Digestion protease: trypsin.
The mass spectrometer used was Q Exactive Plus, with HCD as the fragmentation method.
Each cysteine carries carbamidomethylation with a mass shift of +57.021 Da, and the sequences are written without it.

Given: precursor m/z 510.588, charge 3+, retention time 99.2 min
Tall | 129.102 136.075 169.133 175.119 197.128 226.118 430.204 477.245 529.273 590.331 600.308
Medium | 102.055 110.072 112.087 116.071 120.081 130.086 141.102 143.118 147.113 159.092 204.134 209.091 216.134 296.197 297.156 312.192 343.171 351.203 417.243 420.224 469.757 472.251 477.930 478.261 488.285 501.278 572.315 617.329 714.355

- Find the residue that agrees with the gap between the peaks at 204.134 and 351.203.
  gap=147.069; residue=phenylalanine (F); residue mass=147.068

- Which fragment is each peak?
  147.113 is y1 +K | 204.134 is y2 +G | 351.203 is y3 +F | 343.171 is b3 +RAD | 430.204 is b4 +S | 529.273 is b5 +V | 600.308 is b6 +A | 714.355 is b7 +N | 478.261 is b9^2+ +KL | 129.102 is y1-H2O | 130.086 is y1-NH3 | 420.224 is y4-H3PO4 | 477.245 is y5-H3PO4 | 590.331 is y6-H3PO4 | 469.757 is b9-NH3^2+ | 501.278 is a5 | 572.315 is a6 | 477.930 is parent-H3PO4^3+ | 112.087 is immonium R-NH3 | 120.081 is immonium F

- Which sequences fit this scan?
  {"RADSVANKLGS(+79.97)FGK": 0.99}